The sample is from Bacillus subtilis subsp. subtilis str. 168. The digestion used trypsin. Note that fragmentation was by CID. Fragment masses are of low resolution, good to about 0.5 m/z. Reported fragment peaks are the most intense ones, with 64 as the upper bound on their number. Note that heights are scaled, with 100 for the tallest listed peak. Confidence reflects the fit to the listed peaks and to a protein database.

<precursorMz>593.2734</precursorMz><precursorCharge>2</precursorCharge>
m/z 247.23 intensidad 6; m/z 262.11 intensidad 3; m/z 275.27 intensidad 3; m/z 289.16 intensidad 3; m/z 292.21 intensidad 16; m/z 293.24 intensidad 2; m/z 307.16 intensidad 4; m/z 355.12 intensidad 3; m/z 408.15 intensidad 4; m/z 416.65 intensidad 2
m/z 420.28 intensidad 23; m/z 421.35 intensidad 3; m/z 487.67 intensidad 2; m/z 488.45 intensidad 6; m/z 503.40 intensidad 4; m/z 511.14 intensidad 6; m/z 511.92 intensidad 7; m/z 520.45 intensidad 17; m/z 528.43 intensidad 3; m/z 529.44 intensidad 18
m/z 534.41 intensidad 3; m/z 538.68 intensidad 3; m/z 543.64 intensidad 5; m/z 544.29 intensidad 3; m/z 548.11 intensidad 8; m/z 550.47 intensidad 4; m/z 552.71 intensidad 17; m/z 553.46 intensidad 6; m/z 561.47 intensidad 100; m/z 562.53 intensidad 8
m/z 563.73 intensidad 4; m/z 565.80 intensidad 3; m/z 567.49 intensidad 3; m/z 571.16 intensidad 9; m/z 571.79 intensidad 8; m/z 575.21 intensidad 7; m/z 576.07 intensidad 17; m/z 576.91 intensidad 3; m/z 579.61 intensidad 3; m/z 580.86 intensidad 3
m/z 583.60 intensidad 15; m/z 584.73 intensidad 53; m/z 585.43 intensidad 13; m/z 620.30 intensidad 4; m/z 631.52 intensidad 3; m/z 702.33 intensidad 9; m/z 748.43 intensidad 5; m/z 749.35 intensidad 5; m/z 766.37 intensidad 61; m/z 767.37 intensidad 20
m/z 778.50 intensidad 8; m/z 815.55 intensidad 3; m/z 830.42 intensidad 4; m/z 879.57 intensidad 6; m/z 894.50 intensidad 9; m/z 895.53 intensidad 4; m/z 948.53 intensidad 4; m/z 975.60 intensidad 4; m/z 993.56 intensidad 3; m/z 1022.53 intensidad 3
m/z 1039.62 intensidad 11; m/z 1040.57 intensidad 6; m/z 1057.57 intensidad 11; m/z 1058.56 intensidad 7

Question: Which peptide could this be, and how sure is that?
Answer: {"KYKPNM(+15.99)TC(+57.02)Q": "high, 99%"}

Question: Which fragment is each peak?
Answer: 275.27 is b2-NH3, 289.16 is y2-H2O, 292.21 is b2, 307.16 is y2, 408.15 is y3, 420.28 is b3, 421.35 is b3 isotope, 520.45 is b8^2+ or y8-H2O^2+, 529.44 is y8^2+, 584.73 is parent-H2O^2+, 631.52 is b5, 748.43 is y6-H2O, 749.35 is y6-NH3, 766.37 is y6, 767.37 is y6 isotope, 778.50 is b6, 879.57 is b7, 894.50 is y7, 895.53 is y7 isotope, 1022.53 is b8-NH3, 1039.62 is b8, 1057.57 is y8, 1058.56 is y8 isotope